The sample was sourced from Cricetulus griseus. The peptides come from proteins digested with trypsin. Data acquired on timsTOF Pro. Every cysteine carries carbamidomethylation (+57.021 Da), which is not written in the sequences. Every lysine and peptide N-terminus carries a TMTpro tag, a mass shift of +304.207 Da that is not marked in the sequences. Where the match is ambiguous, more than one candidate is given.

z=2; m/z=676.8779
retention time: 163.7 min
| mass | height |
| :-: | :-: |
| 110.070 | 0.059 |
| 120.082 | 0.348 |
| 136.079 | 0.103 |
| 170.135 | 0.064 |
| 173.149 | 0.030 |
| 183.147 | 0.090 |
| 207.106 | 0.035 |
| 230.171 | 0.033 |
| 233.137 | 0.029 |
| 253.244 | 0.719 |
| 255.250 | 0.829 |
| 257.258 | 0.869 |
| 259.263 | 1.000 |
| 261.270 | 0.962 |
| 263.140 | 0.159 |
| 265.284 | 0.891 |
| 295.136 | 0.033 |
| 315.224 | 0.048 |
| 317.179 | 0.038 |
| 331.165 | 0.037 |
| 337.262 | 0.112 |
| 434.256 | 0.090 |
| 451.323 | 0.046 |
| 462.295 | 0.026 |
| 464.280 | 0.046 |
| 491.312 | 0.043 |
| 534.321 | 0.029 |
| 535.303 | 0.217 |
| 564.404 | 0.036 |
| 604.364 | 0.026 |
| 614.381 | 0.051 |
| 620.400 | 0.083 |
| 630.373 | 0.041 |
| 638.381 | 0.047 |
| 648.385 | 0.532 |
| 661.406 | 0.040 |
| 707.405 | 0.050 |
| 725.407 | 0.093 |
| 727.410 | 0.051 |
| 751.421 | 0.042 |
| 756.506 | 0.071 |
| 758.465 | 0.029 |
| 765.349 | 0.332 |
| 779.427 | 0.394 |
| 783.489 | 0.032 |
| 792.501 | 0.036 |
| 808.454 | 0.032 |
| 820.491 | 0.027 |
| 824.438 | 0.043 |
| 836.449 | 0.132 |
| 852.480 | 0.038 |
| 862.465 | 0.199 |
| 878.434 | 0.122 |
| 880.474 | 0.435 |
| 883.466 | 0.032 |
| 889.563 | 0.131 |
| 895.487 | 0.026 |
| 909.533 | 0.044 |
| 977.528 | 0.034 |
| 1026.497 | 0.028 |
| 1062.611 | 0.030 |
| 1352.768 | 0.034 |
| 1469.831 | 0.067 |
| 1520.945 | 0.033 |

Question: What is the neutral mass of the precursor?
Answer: In daltons, 1351.741, from (m/z − 1.00728) × 2.

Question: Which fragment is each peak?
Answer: 263.140 -> y2; 434.256 -> b1; 535.303 -> b2; 648.385 -> b3; 779.427 -> b4; 880.474 -> b5; 977.528 -> b6; 630.373 -> b3-18; 862.465 -> b5-18; 852.480 -> a5; 120.082 -> imm(F)

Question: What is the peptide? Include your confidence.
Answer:
#1 ETLMTPIPF, probability 99%

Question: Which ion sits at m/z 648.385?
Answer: That's b3 at m/z 648.385, in other words the first 3 residues (ETL), charge 1+.

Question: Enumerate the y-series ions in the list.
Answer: y2.

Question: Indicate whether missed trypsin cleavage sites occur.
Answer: No.